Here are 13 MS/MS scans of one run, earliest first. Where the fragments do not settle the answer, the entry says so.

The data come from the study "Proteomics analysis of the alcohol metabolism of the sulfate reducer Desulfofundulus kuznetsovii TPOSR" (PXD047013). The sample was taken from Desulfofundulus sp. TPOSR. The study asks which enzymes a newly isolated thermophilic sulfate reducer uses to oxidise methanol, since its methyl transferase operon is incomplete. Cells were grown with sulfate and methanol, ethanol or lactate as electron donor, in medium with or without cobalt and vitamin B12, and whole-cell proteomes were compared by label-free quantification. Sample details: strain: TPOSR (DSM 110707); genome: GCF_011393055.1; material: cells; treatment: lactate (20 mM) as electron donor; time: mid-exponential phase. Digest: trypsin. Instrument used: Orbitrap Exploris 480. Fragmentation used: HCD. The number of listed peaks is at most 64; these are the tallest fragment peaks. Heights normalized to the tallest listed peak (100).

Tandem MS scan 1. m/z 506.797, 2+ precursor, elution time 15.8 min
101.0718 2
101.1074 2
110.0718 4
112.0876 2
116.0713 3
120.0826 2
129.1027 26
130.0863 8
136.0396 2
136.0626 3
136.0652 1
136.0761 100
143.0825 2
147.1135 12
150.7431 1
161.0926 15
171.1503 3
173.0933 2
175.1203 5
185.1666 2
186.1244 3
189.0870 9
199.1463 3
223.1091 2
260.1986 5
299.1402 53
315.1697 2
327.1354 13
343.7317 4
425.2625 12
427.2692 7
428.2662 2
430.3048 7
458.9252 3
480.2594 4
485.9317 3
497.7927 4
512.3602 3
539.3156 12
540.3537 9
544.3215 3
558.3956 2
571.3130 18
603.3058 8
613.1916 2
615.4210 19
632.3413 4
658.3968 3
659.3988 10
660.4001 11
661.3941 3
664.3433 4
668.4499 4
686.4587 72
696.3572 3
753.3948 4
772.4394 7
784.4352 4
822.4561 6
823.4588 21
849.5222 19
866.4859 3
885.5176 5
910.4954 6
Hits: {"YYAGKGLLK": "almost certain"}
Peaks accounted for: [(101.1074, "K immonium"), (129.1027, "y_1-H2O"), (130.0863, "y_1-NH3"), (136.0761, "Y immonium"), (147.1135, "y_1"), (186.1244, "GK internal"), (260.1986, "y_2"), (299.1402, "a_2"), (327.1354, "b_2"), (343.7317, "y_7^2"), (425.2625, "y_8^2"), (430.3048, "y_4"), (497.7927, "precursor-H2O^2"), (558.3956, "y_5"), (615.4210, "y_6"), (686.4587, "y_7"), (753.3948, "b_7"), (849.5222, "y_8"), (866.4859, "b_8")]

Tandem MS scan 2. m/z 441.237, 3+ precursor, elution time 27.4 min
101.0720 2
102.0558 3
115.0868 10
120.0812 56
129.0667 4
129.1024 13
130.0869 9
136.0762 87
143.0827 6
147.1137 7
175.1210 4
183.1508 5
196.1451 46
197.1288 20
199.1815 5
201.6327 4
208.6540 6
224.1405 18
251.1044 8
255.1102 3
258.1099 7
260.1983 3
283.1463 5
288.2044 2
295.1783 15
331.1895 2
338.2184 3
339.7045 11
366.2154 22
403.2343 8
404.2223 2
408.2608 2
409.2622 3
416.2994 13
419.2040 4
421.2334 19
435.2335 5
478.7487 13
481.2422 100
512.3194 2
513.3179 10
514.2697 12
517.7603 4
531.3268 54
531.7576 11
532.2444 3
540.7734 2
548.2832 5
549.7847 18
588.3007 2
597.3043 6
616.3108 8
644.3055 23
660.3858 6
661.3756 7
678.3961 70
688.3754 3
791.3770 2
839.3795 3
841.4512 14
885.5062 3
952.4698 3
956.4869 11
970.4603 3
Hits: none found

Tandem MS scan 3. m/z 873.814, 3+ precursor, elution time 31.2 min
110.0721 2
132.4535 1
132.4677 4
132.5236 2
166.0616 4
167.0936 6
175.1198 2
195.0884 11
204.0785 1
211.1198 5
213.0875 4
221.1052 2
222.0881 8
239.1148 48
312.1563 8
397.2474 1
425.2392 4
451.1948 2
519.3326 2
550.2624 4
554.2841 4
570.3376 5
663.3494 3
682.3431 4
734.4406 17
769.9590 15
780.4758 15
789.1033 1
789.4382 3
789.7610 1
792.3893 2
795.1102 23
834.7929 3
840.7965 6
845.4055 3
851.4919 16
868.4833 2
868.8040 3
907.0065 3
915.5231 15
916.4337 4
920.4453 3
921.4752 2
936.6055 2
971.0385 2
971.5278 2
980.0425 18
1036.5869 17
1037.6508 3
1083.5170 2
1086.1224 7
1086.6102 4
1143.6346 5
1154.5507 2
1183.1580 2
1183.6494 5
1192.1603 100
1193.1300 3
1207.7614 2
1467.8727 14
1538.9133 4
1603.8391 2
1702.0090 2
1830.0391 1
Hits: unidentified

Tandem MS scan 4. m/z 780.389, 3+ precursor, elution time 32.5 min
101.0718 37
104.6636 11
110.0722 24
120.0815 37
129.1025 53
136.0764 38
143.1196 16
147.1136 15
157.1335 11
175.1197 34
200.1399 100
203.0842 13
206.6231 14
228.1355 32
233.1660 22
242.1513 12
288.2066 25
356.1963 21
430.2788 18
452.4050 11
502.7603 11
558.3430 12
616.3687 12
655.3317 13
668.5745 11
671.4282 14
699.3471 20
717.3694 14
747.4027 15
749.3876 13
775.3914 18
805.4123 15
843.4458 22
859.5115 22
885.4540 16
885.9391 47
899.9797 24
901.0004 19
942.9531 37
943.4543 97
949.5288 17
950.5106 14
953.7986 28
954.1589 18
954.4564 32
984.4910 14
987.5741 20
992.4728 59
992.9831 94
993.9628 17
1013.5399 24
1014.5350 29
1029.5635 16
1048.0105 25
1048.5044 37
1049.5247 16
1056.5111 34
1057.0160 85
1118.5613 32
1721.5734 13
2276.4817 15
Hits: {"NLQVDFQNAQGDQSTLQAIAR, carrying a sodium ion in place of a proton (+21.982 Da) at an undetermined site": "highly likely"}
Peaks accounted for: [(101.0718, "Q immonium"), (120.0815, "F immonium"), (175.1197, "y_1"), (200.1399, "a_2"), (228.1355, "b_2"), (356.1963, "b_3"), (430.2788, "y_4"), (558.3430, "y_5"), (655.3317, "y_12^2"), (671.4282, "y_6"), (699.3471, "b_6-H2O"), (717.3694, "b_6"), (859.5115, "y_8"), (885.4540, "y_16^2"), (942.9531, "y_17^2"), (987.5741, "y_9"), (992.4728, "y_18^2"), (992.9831, "y_18^2 iso1"), (1048.0105, "y_19-NH3^2"), (1048.5044, "y_19-NH3^2 iso1"), (1056.5111, "y_19^2"), (1057.0160, "y_19^2 iso1")]

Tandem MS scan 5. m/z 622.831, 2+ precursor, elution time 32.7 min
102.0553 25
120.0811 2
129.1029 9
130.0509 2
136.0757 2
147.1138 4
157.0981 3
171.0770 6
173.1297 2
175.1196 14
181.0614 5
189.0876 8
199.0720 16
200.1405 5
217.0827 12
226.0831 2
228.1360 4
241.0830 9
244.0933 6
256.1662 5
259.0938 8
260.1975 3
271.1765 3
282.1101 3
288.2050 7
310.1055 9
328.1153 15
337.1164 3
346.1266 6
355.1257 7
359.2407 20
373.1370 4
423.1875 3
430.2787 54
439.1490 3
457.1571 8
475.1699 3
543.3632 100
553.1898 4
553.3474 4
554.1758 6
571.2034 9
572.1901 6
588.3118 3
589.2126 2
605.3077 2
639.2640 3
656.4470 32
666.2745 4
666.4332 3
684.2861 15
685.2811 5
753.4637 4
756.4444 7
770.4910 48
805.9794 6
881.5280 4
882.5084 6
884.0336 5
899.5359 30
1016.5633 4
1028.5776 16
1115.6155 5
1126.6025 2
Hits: unidentified

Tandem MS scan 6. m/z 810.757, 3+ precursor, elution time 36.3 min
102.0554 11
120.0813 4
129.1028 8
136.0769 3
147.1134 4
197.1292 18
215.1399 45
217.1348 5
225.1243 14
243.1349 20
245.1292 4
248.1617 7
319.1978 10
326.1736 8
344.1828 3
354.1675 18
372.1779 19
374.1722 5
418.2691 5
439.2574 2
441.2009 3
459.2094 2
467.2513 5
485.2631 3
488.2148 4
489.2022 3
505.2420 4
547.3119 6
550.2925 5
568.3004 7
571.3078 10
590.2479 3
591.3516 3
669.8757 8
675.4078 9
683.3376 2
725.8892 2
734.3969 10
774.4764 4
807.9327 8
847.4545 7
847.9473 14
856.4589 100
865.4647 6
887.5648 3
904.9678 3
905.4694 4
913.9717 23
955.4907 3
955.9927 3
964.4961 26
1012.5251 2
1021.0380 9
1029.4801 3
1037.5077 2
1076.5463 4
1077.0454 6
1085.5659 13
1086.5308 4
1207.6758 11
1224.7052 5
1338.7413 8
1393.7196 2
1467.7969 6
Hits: {"EIELTDPLEN[+0.9840]MGAQLVKEVATK picked at isotope +1": "more likely than not", "EIELTDPLENMGAQ[+0.9840]LVKEVATK picked at isotope +1": "less likely"}
Peaks accounted for for the leading candidate: [(102.0554, "a_1"), (129.1028, "y_1-H2O"), (147.1134, "y_1"), (215.1399, "a_2"), (225.1243, "b_2-H2O"), (243.1349, "b_2"), (248.1617, "y_2"), (319.1978, "y_3"), (326.1736, "DPL internal"), (344.1828, "a_3"), (354.1675, "b_3-H2O"), (372.1779, "b_3"), (418.2691, "y_4"), (459.2094, "ELTD internal"), (467.2513, "b_4-H2O"), (485.2631, "b_4"), (489.2022, "LEN[+0.9840]M internal"), (547.3119, "y_5"), (568.3004, "b_5-H2O"), (675.4078, "y_6"), (774.4764, "y_7"), (807.9327, "y_15-NH3^2"), (856.4589, "y_16-NH3^2"), (887.5648, "y_8"), (913.9717, "y_17-NH3^2"), (964.4961, "y_18-NH3^2"), (1021.0380, "y_19-NH3^2"), (1085.5659, "y_20-NH3^2")]

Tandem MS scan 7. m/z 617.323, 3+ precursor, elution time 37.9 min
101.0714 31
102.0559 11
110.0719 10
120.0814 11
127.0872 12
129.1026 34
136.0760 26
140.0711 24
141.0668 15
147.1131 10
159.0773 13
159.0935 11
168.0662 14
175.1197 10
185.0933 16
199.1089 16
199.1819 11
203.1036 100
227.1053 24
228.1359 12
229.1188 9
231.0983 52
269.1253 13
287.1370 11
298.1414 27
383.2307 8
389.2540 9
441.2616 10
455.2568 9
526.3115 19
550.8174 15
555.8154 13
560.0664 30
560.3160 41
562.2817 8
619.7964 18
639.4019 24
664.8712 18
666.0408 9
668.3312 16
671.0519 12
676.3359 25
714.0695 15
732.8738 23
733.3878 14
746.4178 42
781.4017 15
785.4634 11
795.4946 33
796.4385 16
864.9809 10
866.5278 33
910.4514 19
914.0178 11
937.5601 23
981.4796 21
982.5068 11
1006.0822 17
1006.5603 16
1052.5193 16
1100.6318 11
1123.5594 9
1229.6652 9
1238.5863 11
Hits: {"GTQVLLDAAAEYWKD[+14.0157]R": "more likely than not", "GTQVLLDAAAEYWK[+14.0157]DR": "less likely"}
Peaks accounted for for the leading candidate: [(101.0714, "Q immonium"), (102.0559, "E immonium"), (136.0760, "Y immonium"), (141.0668, "b_2-H2O"), (159.0773, "b_2"), (159.0935, "W immonium"), (175.1197, "y_1"), (269.1253, "b_3-H2O"), (287.1370, "b_3"), (562.2817, "y_9^2"), (619.7964, "y_10^2"), (676.3359, "y_11^2"), (732.8738, "y_12^2"), (781.4017, "y_5"), (910.4514, "y_6"), (981.4796, "y_7"), (1052.5193, "y_8"), (1123.5594, "y_9"), (1238.5863, "y_10")]

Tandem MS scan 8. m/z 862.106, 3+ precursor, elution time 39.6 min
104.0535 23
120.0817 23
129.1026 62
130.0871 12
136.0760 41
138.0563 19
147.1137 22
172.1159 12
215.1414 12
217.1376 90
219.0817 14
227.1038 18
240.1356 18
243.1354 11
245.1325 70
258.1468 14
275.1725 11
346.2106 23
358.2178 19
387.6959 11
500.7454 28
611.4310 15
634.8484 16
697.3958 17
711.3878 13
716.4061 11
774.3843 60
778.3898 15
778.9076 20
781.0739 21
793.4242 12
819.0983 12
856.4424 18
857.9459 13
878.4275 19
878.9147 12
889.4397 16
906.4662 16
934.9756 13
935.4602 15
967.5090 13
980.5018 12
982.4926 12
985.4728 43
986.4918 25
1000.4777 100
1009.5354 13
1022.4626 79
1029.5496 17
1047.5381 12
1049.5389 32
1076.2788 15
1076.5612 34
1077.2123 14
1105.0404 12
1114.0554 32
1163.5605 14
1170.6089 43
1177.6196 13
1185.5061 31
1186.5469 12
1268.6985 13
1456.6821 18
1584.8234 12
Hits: unidentified

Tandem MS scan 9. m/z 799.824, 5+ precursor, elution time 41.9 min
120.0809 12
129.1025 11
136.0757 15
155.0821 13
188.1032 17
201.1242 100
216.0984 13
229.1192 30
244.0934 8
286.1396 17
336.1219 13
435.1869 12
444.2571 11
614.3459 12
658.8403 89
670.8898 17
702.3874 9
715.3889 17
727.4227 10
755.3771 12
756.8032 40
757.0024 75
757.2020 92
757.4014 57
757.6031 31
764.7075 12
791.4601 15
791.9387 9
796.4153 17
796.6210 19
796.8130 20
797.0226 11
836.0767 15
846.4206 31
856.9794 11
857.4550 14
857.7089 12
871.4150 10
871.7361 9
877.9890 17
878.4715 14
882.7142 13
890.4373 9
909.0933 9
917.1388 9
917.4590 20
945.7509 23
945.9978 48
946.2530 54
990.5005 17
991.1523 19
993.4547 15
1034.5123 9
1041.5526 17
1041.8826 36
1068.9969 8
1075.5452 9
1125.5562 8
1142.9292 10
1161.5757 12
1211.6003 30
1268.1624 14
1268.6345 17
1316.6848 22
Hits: unidentified

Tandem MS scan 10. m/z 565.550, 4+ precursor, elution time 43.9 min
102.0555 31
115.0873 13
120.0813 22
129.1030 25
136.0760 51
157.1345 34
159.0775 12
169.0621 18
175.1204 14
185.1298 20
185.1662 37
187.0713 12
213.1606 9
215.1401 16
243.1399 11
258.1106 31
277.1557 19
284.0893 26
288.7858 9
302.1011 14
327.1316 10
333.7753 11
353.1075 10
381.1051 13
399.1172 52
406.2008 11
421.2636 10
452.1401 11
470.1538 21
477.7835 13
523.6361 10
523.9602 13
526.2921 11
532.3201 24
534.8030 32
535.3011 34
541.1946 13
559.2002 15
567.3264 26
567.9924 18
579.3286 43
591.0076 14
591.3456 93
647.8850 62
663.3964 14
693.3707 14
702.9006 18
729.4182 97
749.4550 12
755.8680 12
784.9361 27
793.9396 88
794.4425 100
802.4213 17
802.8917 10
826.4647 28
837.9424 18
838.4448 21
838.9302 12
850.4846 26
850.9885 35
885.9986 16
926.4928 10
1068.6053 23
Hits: {"EGDDAALEYLINKYKNFVR picked at isotope +1": "about even", "EGDN[+0.9840]AALEYLINKYKNFVR picked at isotope +1": "about even", "EGDNAALEYLINKYKNFVR picked at isotope +2": "less likely"}
Peaks accounted for for the leading candidate: [(102.0555, "a_1"), (120.0813, "F immonium"), (136.0760, "Y immonium"), (157.1345, "AL-CO internal"), (159.0775, "a_2"), (169.0621, "b_2-H2O"), (175.1204, "y_1"), (185.1298, "AL internal"), (187.0713, "b_2"), (258.1106, "DAA internal"), (277.1557, "YL internal"), (284.0893, "b_3-H2O"), (302.1011, "b_3"), (399.1172, "b_4-H2O"), (406.2008, "LEY internal"), (421.2636, "y_3"), (470.1538, "b_5-H2O"), (477.7835, "y_7^2"), (526.2921, "y_8-NH3^2"), (534.8030, "y_8^2"), (535.3011, "y_4"), (541.1946, "b_6-H2O"), (559.2002, "b_6"), (567.3264, "y_13^3"), (591.0076, "y_14^3"), (591.3456, "y_9^2"), (647.8850, "y_10^2"), (663.3964, "y_5"), (729.4182, "y_11^2"), (784.9361, "y_12-H2O^2"), (793.9396, "y_12^2"), (794.4425, "y_12^2 iso1"), (826.4647, "y_6"), (850.4846, "y_13^2"), (850.9885, "y_13^2 iso1"), (885.9986, "y_14^2"), (1068.6053, "y_8")]

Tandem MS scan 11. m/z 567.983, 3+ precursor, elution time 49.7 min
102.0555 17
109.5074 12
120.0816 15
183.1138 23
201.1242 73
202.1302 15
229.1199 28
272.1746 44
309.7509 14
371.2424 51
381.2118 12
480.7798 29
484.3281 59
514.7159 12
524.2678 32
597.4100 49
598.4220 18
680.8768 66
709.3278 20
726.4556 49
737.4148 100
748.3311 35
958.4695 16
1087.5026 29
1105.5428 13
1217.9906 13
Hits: {"EVLGMDVPLELIVPR with a sodium ion in place of a proton (+21.982 Da) (unlocalised)": "highly likely"}
Peaks accounted for: [(102.0555, "a_1"), (201.1242, "a_2"), (229.1199, "b_2"), (272.1746, "y_2"), (371.2424, "y_3"), (381.2118, "b_4-H2O"), (484.3281, "y_4"), (597.4100, "y_5"), (680.8768, "y_12^2"), (726.4556, "y_6"), (737.4148, "y_13^2"), (748.3311, "b_7-H2O"), (958.4695, "b_9-H2O")]

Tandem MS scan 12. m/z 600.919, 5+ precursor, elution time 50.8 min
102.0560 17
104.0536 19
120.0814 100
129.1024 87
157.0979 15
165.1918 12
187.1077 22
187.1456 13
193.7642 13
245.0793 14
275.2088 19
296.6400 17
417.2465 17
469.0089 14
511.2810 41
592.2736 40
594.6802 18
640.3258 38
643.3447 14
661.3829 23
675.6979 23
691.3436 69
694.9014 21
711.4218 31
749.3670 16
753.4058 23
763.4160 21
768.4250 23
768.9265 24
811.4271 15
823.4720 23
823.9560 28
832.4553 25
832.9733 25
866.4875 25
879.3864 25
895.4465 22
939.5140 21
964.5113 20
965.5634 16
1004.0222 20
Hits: {"KYN[+0.9840]GQVFGVEDVQDVVEKVLIEAGHAR": "highly likely", "KYNGQ[+0.9840]VFGVEDVQDVVEKVLIEAGHAR": "less likely"}
Peaks accounted for for the leading candidate: [(102.0560, "E immonium"), (120.0814, "F immonium"), (129.1024, "GV-CO internal"), (157.0979, "GV internal"), (245.0793, "ED internal"), (296.6400, "b_5^2"), (511.2810, "y_5"), (592.2736, "b_5"), (640.3258, "y_6"), (661.3829, "y_12^2"), (691.3436, "b_6"), (753.4058, "y_7"), (768.4250, "y_14^2"), (768.9265, "y_14^2 iso1"), (823.9560, "y_15-NH3^2"), (832.4553, "y_15^2"), (866.4875, "y_8"), (895.4465, "b_8"), (939.5140, "y_17^2"), (965.5634, "y_9"), (1004.0222, "y_18^2")]

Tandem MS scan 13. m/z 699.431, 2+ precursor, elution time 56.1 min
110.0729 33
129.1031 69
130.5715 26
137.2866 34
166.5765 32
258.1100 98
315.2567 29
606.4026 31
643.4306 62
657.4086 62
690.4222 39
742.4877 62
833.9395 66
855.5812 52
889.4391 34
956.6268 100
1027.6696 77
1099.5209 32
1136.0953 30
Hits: {"GEALATLVLNKLR": "almost certain"}
Peaks accounted for: [(258.1100, "b_3"), (606.4026, "y_11^2"), (643.4306, "y_5"), (690.4222, "precursor-H2O^2"), (742.4877, "y_6"), (855.5812, "y_7"), (956.6268, "y_8"), (1027.6696, "y_9")]